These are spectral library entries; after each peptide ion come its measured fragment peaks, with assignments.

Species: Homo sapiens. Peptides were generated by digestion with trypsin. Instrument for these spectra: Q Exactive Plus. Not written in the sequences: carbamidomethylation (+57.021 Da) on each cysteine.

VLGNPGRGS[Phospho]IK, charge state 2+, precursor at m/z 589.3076
120.080; 2
120.193; 2
127.050; 3
129.102; 27 y1-H2O
130.085; 11 y1-NH3
136.062; 48
141.101; 2
147.112; 17 y1
152.057; 62
167.081; 3
172.070; 2 GN internal
173.207; 2
175.119; 11
176.994; 3
185.165; 78 a2
213.159; 28 b2
230.113; 8
239.114; 4
244.166; 3
260.196; 3 y2
265.155; 5
270.180; 13 b3
285.155; 3 LGN internal
306.047; 3
312.048; 3
323.163; 2
330.058; 5
339.202; 5
348.710; 17 y7-H3PO4^2
356.228; 3 a4
384.222; 9 b4
397.698; 3 y7^2
405.730; 4 y8-H3PO4^2
434.243; 25 y9-H3PO4^2
478.275; 10
490.785; 38 y10-H3PO4^2
504.278; 4
531.807; 13
540.319; 89 prec-H3PO4^2
678.400; 12
696.414; 74 y7-H3PO4
794.387; 11 y7
820.437; 11 b9-H3PO4
850.451; 13
867.477; 100 y9-H3PO4
P(correct): 0.99

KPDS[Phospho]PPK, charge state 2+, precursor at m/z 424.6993
128.082; 14
129.102; 57 y1-H2O
147.113; 12 y1
226.154; 20 b2
244.165; 13 y2
252.145; 13
263.166; 14
272.171; 19
323.170; 14 b3-H2O
339.841; 18
341.219; 100 y3
354.716; 25
359.188; 22
367.199; 18
372.172; 13
375.725; 23
378.474; 11
386.508; 16
410.243; 21 y4-H3PO4
622.323; 93 y6-H3PO4
720.294; 20 y6
822.297; 11
P(correct): 0.99